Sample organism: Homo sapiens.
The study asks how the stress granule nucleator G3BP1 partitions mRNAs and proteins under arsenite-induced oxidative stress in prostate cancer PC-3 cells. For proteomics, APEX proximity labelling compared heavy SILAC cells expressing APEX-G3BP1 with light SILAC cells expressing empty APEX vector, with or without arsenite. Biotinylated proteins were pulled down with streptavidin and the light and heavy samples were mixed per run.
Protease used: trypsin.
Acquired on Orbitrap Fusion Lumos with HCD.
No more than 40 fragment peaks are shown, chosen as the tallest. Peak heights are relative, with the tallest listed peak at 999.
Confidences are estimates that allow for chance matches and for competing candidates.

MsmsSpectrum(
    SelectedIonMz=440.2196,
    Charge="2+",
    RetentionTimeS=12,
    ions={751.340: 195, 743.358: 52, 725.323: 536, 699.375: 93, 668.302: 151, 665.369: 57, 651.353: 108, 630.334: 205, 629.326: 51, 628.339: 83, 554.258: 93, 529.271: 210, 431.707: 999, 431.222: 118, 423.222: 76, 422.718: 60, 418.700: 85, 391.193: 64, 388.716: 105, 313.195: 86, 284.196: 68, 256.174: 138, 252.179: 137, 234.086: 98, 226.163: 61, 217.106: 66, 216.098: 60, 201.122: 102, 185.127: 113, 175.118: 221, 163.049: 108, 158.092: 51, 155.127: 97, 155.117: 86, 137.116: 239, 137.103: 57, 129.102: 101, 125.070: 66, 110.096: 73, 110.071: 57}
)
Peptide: [+26.0157]-KGNYSER
Assignment confidence: probable
Close rivals: none
Modifications: an acetaldehyde adduct on the N-terminus
Calculated monoisotopic mass: 878.4246 Da
Matched intensity: 41%
Bond coverage: 5 of 6
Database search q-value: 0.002
Observed mass: 878.425 Da
Assignments: 155.117 = b1, 158.092 = y1-NH3, 175.118 = y1, 391.193 = y3, 431.707 = p-NH3²⁺, 554.258 = y4, 668.302 = y5, 725.323 = y6